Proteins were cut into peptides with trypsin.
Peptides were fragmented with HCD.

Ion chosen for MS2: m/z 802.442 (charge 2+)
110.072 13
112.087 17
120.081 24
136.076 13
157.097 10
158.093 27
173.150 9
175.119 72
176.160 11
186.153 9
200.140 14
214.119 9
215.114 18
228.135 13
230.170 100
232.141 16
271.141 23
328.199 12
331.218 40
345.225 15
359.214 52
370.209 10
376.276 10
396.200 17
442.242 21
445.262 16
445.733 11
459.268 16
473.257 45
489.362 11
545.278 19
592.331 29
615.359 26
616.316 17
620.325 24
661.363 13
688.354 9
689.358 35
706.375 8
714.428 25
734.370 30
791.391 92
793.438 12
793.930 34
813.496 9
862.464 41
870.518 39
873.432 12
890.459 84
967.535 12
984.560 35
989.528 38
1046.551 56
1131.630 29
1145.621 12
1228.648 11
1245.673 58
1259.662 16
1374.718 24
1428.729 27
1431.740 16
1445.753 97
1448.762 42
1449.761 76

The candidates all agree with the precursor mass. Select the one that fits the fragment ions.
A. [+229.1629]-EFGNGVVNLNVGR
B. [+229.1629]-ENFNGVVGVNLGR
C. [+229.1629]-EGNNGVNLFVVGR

Candidate B. Matching the b and y ions to the spectrum gives 7 for A, 21 for B and 4 for C.

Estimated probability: 0.99
Fragment assignments: 112.087 [immonium R-17]; 120.081 [immonium F]; 157.097 [internal GV]; 158.093 [y1-17]; 175.119 [y1]; 200.140 [internal NL-28]; 214.119 [internal VN]; 215.114 [y2-17]; 228.135 [internal NL]; 230.170 [intact tag]; 232.141 [y2]; 271.141 [internal NGV]; 328.199 [y3-17]; 331.218 [a1]; 345.225 [y3]; 359.214 [b1]; 370.209 [internal NGVV]; 442.242 [y4-17]; 445.262 [a2]; 459.268 [y4]; 473.257 [b2]; 592.331 [a3]; 615.359 [y6]; 620.325 [b3]; 706.375 [a4]; 714.428 [y7]; 734.370 [b4]; 791.391 [b5]; 793.438 [prec-18^2]; 793.930 [prec-17^2]; 813.496 [y8]; 862.464 [a6]; 870.518 [y9]; 873.432 [b6-17]; 890.459 [b6]; 967.535 [y10-17]; 984.560 [y10]; 989.528 [b7]; 1046.551 [b8]; 1131.630 [y11]; 1145.621 [b9]; 1228.648 [y12-17]; 1245.673 [y12]; 1259.662 [b10]